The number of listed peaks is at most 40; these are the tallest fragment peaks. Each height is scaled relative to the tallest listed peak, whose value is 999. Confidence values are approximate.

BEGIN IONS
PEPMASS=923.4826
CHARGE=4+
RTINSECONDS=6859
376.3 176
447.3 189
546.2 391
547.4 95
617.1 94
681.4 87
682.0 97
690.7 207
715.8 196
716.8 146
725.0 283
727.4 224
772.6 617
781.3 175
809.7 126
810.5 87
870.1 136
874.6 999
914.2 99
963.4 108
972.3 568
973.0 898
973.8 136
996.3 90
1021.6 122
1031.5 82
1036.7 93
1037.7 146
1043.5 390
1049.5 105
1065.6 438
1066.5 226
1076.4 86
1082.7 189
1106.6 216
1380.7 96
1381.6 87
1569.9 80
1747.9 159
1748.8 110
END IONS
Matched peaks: 376.3 y1 +K[TMT6plex], 447.3 y2 +A, 546.2 y3 +V, 973.0 y17^2, 1065.6 y19^2 +GE, 727.4 b5, 681.4 b10^2, 725.0 b11^2 +S, 1747.9 b14 +LGE, 874.6 b14^2, 1031.5 b17^2 +PGC[Carbamidomethyl], 914.2 b15-H2O^2, 1748.8 b14 iso1
Call: [TMT6plex]-ANQAIQM[Oxidation]AC[Carbamidomethyl]QSLGEPGC[Carbamidomethyl]TQAQVLSAATIVAK[TMT6plex] - tentative

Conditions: Taxon: Mus musculus. Sample details: material: liver; strain: Collaborative Cross inbred strains (mixed); mixed: 10 Collaborative Cross mice of both sexes plus pooled reference channel. Proteins were proteolysed with trypsin. These are CID spectra acquired on Orbitrap Fusion Lumos. MS2 resolution: low (0.5 m/z tolerance).